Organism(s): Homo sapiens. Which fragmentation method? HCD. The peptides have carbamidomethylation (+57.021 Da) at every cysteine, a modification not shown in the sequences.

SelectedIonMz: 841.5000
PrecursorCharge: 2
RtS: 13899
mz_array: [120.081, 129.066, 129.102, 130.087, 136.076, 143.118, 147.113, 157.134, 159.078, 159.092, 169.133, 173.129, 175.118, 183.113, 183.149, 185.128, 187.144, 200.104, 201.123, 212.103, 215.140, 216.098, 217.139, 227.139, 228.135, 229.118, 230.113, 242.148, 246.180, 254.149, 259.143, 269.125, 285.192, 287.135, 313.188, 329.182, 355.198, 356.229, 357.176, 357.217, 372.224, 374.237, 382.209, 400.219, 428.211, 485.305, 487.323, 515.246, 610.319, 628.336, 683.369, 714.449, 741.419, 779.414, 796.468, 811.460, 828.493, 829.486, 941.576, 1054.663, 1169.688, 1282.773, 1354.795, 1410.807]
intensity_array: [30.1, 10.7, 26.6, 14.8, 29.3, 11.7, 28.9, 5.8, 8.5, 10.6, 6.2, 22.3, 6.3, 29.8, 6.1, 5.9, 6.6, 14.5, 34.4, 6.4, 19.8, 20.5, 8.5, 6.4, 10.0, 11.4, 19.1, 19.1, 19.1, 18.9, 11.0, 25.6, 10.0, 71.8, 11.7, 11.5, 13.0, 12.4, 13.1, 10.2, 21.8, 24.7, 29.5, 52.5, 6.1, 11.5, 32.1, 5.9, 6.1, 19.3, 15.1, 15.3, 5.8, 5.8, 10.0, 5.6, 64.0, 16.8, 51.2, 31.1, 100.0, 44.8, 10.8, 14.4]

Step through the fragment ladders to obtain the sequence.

Converting the precursor at m/z 841.5000 (2+) to neutral mass gives 1680.985 Da.

In the y series, reading runs from the C-terminus and begins at water plus a proton (19.018):
y1 147.113: +128.095 = K
y2 246.180: +99.067 = V
y3 374.237: +128.057 = Q
y4 487.323: +113.086 = L/I
y6 714.449: +227.126 = a gap that fits A + R, or L/I + N, or Q + V (order open)
y7 828.493: +114.044 = N
y8 941.576: +113.083 = L/I
y9 1054.663: +113.087 = L/I
y10 1169.688: +115.025 = D
y11 1282.773: +113.085 = L/I
Delta mass, final y ion to intact peptide (MH+): 399.22 = a gap that this step does not resolve

From a start of one proton (1.007), the b ions read from the N-terminal end:
b2 201.123: +200.116 = a gap that fits L/I + S, or T + V (order open)
b? 329.182: +128.059 = a gap that fits Q, or A + G (order open)
b? 400.219: +71.037 = A
b? 628.336: +228.117 = a gap that fits D + L/I, or E + V (order open)
b? 741.419: +113.083 = L/I

Putting the steps together: {200.116}{128.059}ALDLLN{227.126}LQVK. This is not a full sequence. Any L could be I.

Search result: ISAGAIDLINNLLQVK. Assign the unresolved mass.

200.116: IS, 200.116 by calculation
128.059: AG, 128.059 by calculation
227.126: NL, 227.127 by calculation
The peptide's calculated mass is 1680.977 Da.

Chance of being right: 0.99
Ions assigned: y1 147.113, y2 246.180, y3 374.237, y4 487.323, y6 714.449, y7 828.493, y8 941.576, y9 1054.663, y10 1169.688, y11 1282.773, b2 201.123, b4 329.182, b5 400.219, b7 628.336, b8 741.419, y1-18 129.102, y1-17 130.087, y3-18 356.229, y3-17 357.217, y7-17 811.460, b2-18 183.113, b3-18 254.149, b5-18 382.209, b7-18 610.319, a2 173.129, a5 372.224, internal AG 129.066, internal AI-28 157.134, internal SA 159.078, internal AI 185.128, internal AGA 200.104, internal SAG 216.098, internal IN 228.135, internal ID 229.118, internal LQ 242.148, internal SAGA 287.135, internal AGAI 313.188, internal GAID 357.176